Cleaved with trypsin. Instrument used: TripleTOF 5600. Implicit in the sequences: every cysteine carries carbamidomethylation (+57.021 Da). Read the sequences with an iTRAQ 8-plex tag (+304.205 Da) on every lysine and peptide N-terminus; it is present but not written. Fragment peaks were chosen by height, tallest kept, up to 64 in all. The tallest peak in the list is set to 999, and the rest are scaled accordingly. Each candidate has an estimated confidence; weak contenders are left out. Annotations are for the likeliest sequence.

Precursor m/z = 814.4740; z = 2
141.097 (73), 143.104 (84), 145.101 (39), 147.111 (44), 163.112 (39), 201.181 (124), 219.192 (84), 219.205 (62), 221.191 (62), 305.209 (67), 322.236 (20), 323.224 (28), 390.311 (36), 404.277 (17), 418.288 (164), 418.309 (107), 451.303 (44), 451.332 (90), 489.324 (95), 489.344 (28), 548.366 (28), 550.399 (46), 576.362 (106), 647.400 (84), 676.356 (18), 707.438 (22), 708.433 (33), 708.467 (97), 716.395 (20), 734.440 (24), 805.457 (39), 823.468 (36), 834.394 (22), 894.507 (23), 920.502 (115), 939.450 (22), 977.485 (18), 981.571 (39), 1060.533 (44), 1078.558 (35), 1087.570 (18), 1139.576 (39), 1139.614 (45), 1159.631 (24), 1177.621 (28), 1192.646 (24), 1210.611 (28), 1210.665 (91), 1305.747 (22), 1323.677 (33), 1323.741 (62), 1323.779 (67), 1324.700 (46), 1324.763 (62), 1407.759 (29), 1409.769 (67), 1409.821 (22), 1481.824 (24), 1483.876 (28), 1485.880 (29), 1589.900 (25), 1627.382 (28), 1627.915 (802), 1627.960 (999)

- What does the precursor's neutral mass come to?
  M = (m/z − 1.00728) × 2 = 1626.933 Da.

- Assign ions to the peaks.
  418.288 [b1]; 920.502 [b7]; 576.362 [b3]; 708.467 [y4]; 489.324 [b2]; 1210.665 [y10]; 647.400 [b4]; 305.209 [intact tag]; 1139.614 [y9]; 1060.533 [b9-18]; 805.457 [b6]; 981.571 [y7]; 823.468 [y5]; 1078.558 [b9]; 548.366 [a3]; 1177.621 [b10]; 734.440 [b5]; 1159.631 [b10-18]; 1192.646 [y10-18]; 894.507 [y6]

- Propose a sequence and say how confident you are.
  LASASADGTVK
Probability correct: 0.99

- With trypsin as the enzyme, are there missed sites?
  No missed sites.